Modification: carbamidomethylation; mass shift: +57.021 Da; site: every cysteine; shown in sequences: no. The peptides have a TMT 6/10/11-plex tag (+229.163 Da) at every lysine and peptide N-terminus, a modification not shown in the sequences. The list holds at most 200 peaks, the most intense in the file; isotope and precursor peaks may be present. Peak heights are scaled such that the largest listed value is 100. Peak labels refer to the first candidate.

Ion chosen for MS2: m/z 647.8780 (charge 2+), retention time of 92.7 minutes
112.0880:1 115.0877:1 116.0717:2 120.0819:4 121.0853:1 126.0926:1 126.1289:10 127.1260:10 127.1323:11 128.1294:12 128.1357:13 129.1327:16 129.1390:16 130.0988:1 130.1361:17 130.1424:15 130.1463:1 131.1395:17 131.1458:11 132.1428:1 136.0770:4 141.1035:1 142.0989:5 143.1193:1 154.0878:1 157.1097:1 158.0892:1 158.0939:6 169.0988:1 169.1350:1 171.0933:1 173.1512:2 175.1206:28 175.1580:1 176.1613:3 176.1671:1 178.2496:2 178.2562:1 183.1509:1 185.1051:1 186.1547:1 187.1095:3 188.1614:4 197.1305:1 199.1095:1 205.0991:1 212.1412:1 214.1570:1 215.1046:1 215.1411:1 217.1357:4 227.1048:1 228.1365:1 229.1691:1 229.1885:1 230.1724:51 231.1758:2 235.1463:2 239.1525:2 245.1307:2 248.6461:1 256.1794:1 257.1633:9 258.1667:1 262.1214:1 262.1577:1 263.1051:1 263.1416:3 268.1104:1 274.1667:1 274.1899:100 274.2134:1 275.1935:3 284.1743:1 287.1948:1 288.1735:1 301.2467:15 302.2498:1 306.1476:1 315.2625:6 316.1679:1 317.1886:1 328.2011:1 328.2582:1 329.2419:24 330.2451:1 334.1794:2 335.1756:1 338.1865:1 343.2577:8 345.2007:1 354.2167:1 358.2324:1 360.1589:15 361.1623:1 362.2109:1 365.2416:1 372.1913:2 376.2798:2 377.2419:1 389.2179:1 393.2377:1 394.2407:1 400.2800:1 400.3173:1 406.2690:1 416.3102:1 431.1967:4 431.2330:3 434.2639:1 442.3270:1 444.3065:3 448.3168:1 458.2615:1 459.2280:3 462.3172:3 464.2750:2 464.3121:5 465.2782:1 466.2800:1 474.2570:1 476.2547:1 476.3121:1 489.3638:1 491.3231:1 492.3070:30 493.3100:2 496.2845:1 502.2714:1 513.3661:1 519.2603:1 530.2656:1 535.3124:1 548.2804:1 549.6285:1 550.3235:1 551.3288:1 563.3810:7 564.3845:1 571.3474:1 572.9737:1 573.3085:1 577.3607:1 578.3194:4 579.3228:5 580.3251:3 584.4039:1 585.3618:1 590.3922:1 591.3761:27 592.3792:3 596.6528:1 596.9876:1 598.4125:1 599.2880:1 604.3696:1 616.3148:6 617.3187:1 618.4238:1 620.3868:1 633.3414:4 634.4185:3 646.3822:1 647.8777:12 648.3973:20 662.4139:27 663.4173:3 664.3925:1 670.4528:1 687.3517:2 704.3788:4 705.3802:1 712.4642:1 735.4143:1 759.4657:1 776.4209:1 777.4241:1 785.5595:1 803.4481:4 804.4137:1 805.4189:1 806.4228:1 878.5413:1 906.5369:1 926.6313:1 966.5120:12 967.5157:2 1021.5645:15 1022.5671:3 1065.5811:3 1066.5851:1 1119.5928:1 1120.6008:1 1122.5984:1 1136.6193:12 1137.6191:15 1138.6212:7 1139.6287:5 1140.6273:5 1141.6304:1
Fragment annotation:
175.12	y1 +R
274.19	y2 +V
389.22	y3 +D
633.34	y5 +PF
704.38	y6 +A
803.45	y7 +V
966.51	y8 +Y
329.24	b1 +V
492.31	b2 +Y
591.38	b3 +V
662.41	b4 +A
759.47	b5 +P
906.54	b6 +F
1021.56	b7 +D
157.11	y1-18
158.09	y1-17
256.18	y2-18
257.16	y2-17
372.19	y3-17
519.26	y4-17
616.31	y5-17
687.35	y6-17
301.25	a1
464.31	a2
563.38	a3
634.42	a4
878.54	a6
647.88	precursor^2+
141.10	AP-28 internal
169.10	AP internal
187.11	DV-28 internal
215.10	DV internal
217.14	PF-28 internal
235.15	YV-28 internal
245.13	PF internal
263.11	FD internal
263.14	YV internal
316.17	APF internal
334.18	YVA internal
360.16	PFD internal
431.20	APFD internal
431.23	YVAP internal
459.23	PFDV internal
112.09	imm R-17
120.08	imm F
136.08	imm Y
230.17	tag ion
126.13	reporter ion
127.13	reporter ion
127.13	reporter ion
128.13	reporter ion
128.14	reporter ion
129.13	reporter ion
129.14	reporter ion
130.14	reporter ion
130.14	reporter ion
130.15	reporter ion
131.14	reporter ion
131.15	reporter ion
121.09	imm F isotope
132.14	reporter ion isotope
231.18	tag ion isotope
258.17	y2-17 isotope
275.19	y2 isotope
302.25	a1 isotope
330.25	b1 isotope
361.16	PFD internal isotope
493.31	b2 isotope
564.38	a3 isotope
592.38	b3 isotope
617.32	y5-17 isotope
663.42	b4 isotope
705.38	y6 isotope
967.52	y8 isotope
1022.57	b7 isotope
Candidates, best first:
1. VYVAPFDVR [0.99]
Mods: only the fixed ones | Error: +10.1 ppm | Explained intensity: 76% | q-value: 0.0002 | Neutral mass: 1293.741 Da | Order not shown by the fragments: none

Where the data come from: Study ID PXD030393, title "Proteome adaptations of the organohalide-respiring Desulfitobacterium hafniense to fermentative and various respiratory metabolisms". The sample analysed here came from Desulfitobacterium hafniense DCB-2. The sample: strain: DCB-2; material: cells; extract: OFF-Gel peptide fraction; fraction: 07. The proteins underwent trypsin digestion. Setup: Orbitrap Fusion Lumos, HCD.